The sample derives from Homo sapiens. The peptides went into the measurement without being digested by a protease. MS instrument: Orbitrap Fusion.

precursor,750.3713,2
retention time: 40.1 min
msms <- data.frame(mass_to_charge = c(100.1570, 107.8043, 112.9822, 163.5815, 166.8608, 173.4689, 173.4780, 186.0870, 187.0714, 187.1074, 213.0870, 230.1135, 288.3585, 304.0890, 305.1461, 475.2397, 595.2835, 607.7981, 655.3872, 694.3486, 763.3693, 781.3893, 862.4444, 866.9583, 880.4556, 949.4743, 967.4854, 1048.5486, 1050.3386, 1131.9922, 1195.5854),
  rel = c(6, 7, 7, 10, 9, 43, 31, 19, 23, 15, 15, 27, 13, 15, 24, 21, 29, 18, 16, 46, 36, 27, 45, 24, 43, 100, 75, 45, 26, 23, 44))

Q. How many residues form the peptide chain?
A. It has 15 residues.

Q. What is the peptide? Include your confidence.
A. SVVGHDVSVSVETQG
Assignment confidence: firm, 99%

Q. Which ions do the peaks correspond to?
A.
ion	m/z
y2-18	186.0870
y2-17	187.0714
b2	187.1074
internal-TQ	230.1135
y3	305.1461
b10-18(2+)	475.2397
b6	595.2835
y12(2+)	607.7981
b7	694.3486
b8-18	763.3693
b8	781.3893
b9-18	862.4444
b9	880.4556
b10-18	949.4743
b10	967.4854
b11-18	1048.5486
b12	1195.5854

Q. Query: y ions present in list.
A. y3 and y12.

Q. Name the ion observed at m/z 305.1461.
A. The peak at m/z 305.1461 is assigned to y3, which represents the last 3 residues (TQG), charge 1+.

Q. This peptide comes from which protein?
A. Hematopoietic lineage cell-specific protein (HCLS1, P14317), residues 4 to 18.

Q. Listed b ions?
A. b2, b6, b7, b8, b9, b10 and b12.